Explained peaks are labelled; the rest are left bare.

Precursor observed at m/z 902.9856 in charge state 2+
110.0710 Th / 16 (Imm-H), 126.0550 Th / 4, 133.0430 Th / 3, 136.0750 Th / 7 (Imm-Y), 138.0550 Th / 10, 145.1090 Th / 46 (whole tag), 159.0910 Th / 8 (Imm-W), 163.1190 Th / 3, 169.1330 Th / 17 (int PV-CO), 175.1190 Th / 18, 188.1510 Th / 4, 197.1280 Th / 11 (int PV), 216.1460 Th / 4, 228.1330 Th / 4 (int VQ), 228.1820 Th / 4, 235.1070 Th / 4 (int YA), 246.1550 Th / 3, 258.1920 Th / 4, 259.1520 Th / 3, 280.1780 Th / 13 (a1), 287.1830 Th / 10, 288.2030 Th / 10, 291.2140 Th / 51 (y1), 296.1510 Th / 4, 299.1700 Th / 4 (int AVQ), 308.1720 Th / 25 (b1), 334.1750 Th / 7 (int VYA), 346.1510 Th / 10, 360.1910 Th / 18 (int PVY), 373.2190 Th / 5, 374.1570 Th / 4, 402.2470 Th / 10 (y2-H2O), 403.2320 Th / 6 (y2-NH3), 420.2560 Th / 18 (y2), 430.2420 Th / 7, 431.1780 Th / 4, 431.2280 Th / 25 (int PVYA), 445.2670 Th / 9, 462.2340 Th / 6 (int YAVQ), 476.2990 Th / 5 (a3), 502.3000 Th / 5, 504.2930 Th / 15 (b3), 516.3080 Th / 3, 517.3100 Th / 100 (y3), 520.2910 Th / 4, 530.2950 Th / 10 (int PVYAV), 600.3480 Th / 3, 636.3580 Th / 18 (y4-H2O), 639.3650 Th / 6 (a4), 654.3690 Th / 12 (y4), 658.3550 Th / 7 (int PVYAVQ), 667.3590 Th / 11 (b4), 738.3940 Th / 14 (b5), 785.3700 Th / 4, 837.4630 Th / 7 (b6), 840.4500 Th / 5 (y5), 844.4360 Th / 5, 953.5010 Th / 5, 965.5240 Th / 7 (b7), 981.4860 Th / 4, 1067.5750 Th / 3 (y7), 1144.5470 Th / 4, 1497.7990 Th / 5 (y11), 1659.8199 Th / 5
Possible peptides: {"[iTRAQ4plex]-YPVYAVQWHPEK[iTRAQ4plex]": "high"}
Monoisotopic mass: 1803.9552 Da; Precursor error: +0.8 ppm; Matched intensity: 76%; Backbone bonds with an ion: 10 of 11; Order taken from the database: P2-V3

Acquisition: Taxon: Mus musculus. Sample conditions: material: sperm; itraq mix: Cmtm4 knockout and wild type. Digestion enzyme: trypsin. Note that the instrument was Q Exactive.